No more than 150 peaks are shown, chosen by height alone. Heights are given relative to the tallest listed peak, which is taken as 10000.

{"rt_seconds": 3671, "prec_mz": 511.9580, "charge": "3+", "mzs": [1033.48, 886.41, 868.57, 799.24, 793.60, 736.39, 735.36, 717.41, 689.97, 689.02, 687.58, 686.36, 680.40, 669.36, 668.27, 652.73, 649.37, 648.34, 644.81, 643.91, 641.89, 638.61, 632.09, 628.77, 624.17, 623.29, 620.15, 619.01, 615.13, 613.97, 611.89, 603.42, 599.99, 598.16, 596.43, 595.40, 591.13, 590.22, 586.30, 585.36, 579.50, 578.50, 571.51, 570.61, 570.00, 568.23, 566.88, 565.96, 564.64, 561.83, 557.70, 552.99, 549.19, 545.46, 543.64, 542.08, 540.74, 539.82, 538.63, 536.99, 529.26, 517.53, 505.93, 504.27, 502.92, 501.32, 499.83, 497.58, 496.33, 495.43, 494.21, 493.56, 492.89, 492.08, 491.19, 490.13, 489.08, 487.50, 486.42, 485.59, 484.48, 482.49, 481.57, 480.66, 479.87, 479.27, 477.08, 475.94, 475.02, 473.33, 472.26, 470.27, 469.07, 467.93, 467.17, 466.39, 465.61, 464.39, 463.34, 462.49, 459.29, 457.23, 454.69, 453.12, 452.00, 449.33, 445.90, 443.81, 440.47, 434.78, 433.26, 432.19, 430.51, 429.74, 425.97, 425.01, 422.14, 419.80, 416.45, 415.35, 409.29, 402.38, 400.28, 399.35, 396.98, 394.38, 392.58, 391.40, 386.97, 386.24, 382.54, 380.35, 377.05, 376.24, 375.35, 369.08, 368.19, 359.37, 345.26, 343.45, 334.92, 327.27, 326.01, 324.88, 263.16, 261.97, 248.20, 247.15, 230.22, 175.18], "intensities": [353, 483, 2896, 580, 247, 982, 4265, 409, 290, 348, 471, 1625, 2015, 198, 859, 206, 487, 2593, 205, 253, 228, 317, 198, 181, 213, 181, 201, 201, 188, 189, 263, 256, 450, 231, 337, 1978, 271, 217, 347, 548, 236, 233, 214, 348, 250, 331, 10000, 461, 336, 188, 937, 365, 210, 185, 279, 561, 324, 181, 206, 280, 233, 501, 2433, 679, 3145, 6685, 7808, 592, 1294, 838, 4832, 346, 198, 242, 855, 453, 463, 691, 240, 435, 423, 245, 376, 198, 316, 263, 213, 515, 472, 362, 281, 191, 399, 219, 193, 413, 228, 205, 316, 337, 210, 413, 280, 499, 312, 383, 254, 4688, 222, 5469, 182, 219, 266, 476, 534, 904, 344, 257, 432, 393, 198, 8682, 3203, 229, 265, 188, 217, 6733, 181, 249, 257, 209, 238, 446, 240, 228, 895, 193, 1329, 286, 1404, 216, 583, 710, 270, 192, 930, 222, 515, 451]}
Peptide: (tmt)-GGPGSTLSFVGK(ac)R (0.99)
Molecular formula: C65[13C]4H113N18[15N]O20 | Theoretical neutral mass: 1532.8514 Da | Explained intensity: 56% | Bonds covered: 8 of 12 | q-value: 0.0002 | From protein: Telomerase RNA component interacting RNase (TRIR, Q9BQ61) | Protein's organism: Homo sapiens | Order not fixed by the main ion series: G1-S5
Assignments: y1 at 175.18; b6-H2O^2+ at 334.92; y2 at 345.26; y6^2+ at 368.19; b7-H2O^2+ at 391.40; b7^2+ at 400.28; y3 at 402.38; y7^2+ at 425.01; b8-H2O^2+ at 434.78; b8^2+ at 443.81; y4 at 501.32; p-H2O^3+ at 505.93; b10^2+ at 566.88; b5 at 585.36; b11^2+ at 595.40; y5 at 648.34; y5 isotope at 649.37; b6-H2O at 668.27; b6-H2O isotope at 669.36; b12^2+ at 680.40; b6 at 686.36; y6 at 735.36; y6 isotope at 736.39; b8-H2O at 868.57; b8 at 886.41; b9 at 1033.48

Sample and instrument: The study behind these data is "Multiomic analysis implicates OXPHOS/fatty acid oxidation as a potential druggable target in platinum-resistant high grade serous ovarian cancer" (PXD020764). Organism of origin: Homo sapiens. Paired high grade serous ovarian cancer cell lines taken from three patients before and after acquiring platinum resistance were treated with carboplatin (8 and 24 hours) or vehicle, in biological triplicate, and profiled by multiomics to find pathways linked to resistance. These runs are the acetylome of the cell lines, multiplexed as six TMT-10plex groups, each with a pooled bridge channel. Sample conditions: material: cells; health: high grade serous ovarian cancer; extract: acetyl-lysine peptide enrichment (acetylome); multiplexed conditions: cell line pairs (platinum-sensitive and resistant), carboplatin 8 h, 24 h or vehicle, plus bridge channel. Digest: trypsin. Acquisition details: instrument Orbitrap Fusion, fragmentation CID. Low-resolution MS/MS; allow 0.5 m/z on fragment masses.